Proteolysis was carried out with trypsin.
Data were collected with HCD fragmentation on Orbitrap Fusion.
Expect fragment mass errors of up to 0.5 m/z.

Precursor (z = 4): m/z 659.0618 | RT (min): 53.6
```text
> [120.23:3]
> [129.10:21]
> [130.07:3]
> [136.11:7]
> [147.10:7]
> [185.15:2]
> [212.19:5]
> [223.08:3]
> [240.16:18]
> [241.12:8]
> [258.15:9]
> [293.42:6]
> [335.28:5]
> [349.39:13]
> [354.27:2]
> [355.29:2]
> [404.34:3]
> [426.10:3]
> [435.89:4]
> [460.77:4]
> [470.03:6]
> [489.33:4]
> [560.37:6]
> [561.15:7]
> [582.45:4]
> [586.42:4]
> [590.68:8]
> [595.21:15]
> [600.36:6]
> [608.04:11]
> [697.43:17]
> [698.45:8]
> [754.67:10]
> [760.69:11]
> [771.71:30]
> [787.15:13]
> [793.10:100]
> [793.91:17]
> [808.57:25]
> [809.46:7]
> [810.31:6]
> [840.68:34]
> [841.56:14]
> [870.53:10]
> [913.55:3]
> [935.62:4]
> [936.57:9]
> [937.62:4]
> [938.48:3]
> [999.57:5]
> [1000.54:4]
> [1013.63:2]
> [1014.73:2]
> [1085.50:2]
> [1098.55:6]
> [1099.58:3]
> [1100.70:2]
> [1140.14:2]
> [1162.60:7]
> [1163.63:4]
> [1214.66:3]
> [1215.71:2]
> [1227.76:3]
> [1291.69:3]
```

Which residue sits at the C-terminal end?
K, that is, lysine.

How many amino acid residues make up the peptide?
A total of 21 residues.

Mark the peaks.
y1 147.10, y3 489.33, y5++ 354.27, y6 870.53, y6++ 435.89, y8 1162.60, y9 1291.69, y13++ 840.68, y16++ 1013.63, y18+++ 760.69, y19+++ 793.10, b2 258.15, y1-H2O 129.10, b2-H2O 240.16, b7-H2O 808.57, b8-H2O 936.57, y11-H2O++ or y18-H2O+++ 754.67, imm. F 120.23, imm. Y 136.11, b8-H2O iso1 937.62, y8 iso1 1163.63

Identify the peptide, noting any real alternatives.
EQPPRFAQPGSFEYEYAM[+15.9949]RWK
Chance of being right: 0.99
Other contenders: none found